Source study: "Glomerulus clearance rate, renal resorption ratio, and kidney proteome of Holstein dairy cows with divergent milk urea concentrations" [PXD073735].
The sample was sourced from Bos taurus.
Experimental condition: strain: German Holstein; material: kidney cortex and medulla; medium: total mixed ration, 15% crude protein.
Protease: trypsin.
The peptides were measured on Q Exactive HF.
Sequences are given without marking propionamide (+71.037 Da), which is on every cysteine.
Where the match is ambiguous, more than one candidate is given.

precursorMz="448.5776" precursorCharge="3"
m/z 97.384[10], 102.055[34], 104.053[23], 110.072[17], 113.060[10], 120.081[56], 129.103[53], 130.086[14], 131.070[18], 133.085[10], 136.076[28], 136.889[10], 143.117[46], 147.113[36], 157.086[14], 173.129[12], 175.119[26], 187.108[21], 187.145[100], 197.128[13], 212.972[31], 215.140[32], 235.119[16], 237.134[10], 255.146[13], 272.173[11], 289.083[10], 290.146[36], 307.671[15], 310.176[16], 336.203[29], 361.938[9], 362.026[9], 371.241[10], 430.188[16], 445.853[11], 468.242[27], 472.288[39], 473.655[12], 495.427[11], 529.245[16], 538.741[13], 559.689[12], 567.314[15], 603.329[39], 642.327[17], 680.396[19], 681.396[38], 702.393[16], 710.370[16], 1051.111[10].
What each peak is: 175.12 -> y1+, 272.17 -> y2+, 371.24 -> y3+, 472.29 -> y4+, 603.33 -> y5+, 702.39 -> y6+, 529.25 -> b4+, 642.33 -> b5+, 255.15 -> y2-NH3+, 102.06 -> imm(E), 104.05 -> imm(M)
Interpretation: KCEPIVMTVPR (confident, 99%)
PTMs: only the fixed ones
Theoretical neutral mass: 1342.7101 Da
Intensity explained: 22%
Cleavages seen: 7 of 10
Observed mass: 1342.711 Da